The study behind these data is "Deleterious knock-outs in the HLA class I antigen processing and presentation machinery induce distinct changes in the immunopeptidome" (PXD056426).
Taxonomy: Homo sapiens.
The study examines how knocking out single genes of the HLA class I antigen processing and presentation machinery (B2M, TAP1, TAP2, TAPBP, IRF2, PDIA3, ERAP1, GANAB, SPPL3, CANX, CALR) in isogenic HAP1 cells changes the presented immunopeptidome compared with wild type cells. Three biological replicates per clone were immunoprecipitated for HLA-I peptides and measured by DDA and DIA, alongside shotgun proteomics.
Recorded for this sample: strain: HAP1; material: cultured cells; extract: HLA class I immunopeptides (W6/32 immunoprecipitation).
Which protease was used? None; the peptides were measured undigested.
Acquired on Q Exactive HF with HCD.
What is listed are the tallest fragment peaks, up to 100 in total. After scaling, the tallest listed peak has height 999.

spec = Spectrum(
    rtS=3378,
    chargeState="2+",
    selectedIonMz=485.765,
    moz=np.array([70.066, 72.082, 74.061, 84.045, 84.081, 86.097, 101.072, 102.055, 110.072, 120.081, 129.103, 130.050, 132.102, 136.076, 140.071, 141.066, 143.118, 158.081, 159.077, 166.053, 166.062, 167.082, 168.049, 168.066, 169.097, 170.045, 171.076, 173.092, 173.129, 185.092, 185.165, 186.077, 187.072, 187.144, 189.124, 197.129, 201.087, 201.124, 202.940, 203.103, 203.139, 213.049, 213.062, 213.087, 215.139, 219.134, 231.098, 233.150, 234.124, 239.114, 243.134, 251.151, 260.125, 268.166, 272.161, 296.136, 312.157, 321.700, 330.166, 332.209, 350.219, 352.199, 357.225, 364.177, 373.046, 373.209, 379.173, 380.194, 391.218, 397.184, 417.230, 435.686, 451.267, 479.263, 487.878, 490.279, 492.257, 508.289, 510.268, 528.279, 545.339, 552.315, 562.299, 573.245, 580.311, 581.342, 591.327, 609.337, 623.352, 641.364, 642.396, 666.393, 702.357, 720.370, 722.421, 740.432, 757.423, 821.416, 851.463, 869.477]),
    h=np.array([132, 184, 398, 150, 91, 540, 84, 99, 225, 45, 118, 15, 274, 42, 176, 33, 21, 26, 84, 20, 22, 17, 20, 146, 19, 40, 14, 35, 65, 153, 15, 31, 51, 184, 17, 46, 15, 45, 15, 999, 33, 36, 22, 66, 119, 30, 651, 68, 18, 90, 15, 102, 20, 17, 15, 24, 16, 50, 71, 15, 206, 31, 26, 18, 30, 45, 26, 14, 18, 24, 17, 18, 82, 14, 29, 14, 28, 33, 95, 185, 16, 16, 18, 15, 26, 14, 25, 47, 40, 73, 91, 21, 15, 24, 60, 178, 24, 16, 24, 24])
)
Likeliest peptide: TEVIHTGTL [0.99]
Explained intensity: 69%; Bond coverage: 7 of 8; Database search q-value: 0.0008; Measured neutral mass: 969.515 Da
Peak labels:
imm. V: 72.082
a1: 74.061
imm. E-H2O: 84.045
imm. L/I: 86.097
imm. E: 102.055
imm. H: 110.072
y1: 132.102
int(TG-H2O): 141.066
int(TG): 159.077
a2: 203.103
b2-H2O: 213.087
y2-H2O: 215.139
b2: 231.098
y2: 233.150
int(HT): 239.114
int(IH): 251.151
int(TGT): 260.125
y3-H2O: 272.161
int(HTG): 296.136
b3-H2O: 312.157
b3: 330.166
int(VIH): 350.219
int(IHT): 352.199
y4-H2O: 373.209
y4: 391.218
int(HTGT): 397.184
int(VIHT): 451.267
int(EVIH): 479.263
y5-H2O: 510.268
y5: 528.279
a5: 552.315
b5-H2O: 562.299
b5: 580.311
y6-H2O: 623.352
y6: 641.364
b7-H2O: 720.370
y7-H2O: 722.421
y7: 740.432
b8-H2O: 821.416
y8-H2O: 851.463
y8: 869.477